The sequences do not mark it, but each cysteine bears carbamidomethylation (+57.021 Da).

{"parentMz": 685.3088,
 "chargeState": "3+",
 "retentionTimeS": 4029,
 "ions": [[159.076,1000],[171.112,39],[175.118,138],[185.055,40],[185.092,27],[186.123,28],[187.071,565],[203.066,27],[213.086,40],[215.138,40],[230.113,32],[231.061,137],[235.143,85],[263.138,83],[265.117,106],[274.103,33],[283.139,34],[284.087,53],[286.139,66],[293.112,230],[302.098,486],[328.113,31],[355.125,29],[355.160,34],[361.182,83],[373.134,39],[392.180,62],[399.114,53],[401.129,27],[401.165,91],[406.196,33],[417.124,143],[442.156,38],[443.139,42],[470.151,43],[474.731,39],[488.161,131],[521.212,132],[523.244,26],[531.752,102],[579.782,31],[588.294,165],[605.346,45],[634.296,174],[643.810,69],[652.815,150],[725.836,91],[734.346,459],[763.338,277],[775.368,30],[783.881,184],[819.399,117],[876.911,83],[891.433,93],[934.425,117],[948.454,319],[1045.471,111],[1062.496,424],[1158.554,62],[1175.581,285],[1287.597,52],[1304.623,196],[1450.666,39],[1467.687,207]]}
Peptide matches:
1. DADDAVYELNGKELCGER 0.99
PTMs: only the fixed ones; Monoisotopic mass: 2052.9058 Da; Mass error: -0.6 ppm; Intensity explained: 94%; Backbone bonds with an ion: 15 of 17; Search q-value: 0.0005; From protein: Serine/arginine-rich splicing factor 6 (SRSF6, Q13247); Residues: 47-64; Precursor neutral mass: 2052.905 Da
Annotation: 175.118 [y1 +R], 361.182 [y3 +GE], 521.212 [y4 +C], 634.296 [y5 +L], 763.338 [y6 +E], 891.433 [y7 +K], 948.454 [y8 +G], 474.731 [y8++], 1062.496 [y9 +N], 531.752 [y9++], 1175.581 [y10 +L], 588.294 [y10++], 1304.623 [y11 +E], 652.815 [y11++], 1467.687 [y12 +Y], 734.346 [y12++], 783.881 [y13++ +V], 819.399 [y14++ +A], 876.911 [y15++ +D], 934.425 [y16++ +D], 187.071 [b2 +DA], 302.098 [b3 +D], 417.124 [b4 +D], 488.161 [b5 +A], 1045.471 [y9-NH3], 523.244 [y9-NH3++], 1158.554 [y10-NH3], 579.782 [y10-NH3++], 1287.597 [y11-NH3], 643.810 [y11-H2O++], 1450.666 [y12-NH3], 725.836 [y12-NH3++], 775.368 [y13-NH3++], 284.087 [b3-H2O], 399.114 [b4-H2O], 470.151 [b5-H2O], 159.076 [a2], 274.103 [a3], 171.112 [internal AV], 186.123 [internal GK], 203.066 [internal DD-CO], 231.061 [internal DD], 235.143 [internal VY-CO], 263.138 [internal VY], 265.117 [internal YE-CO], 286.139 [internal DAV], 293.112 [internal YE], 373.134 [internal ADDA], 392.180 [internal VYE], 401.165 [internal DDAV], 406.196 [internal YEL]

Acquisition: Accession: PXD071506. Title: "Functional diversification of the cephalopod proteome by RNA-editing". The study's record names Homo sapiens and Doryteuthis pealeii. Digestion: trypsin. Acquisition: HCD on Orbitrap Exploris 480.